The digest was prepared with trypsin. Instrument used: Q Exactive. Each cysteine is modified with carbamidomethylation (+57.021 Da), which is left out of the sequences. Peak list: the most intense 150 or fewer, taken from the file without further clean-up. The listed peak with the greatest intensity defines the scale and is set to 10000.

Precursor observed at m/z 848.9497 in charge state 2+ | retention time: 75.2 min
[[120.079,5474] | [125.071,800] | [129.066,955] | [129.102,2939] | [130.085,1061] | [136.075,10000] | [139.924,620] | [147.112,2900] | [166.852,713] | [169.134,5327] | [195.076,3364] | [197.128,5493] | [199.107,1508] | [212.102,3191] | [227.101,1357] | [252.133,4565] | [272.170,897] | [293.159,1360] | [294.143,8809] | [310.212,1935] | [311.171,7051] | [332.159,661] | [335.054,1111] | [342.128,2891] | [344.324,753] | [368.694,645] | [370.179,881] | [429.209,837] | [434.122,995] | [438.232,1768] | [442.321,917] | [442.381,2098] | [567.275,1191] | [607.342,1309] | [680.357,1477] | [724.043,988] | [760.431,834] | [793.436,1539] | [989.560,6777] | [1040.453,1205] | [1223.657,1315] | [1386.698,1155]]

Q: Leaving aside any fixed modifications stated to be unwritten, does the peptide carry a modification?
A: No, none.

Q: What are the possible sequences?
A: {"NPVYSFPVILESGFK": "99%"}

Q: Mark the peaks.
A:
m/z 120.079: immonium F
m/z 129.102: y1-H2O
m/z 130.085: y1-NH3
m/z 136.075: immonium Y
m/z 147.112: y1
m/z 169.134: PV-CO internal
m/z 195.076: b2-NH3
m/z 197.128: PV internal
m/z 212.102: b2
m/z 293.159: b3-H2O
m/z 294.143: b3-NH3
m/z 310.212: PVI internal
m/z 311.171: b3
m/z 332.159: SFP internal
m/z 438.232: y4
m/z 567.275: y5
m/z 680.357: y6
m/z 793.436: y7
m/z 989.560: y9
m/z 1223.657: y11
m/z 1386.698: b13-NH3

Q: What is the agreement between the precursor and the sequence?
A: Calculated m/z 848.9509 implies an error of -1.4 ppm.

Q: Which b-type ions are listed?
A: b2 and b3.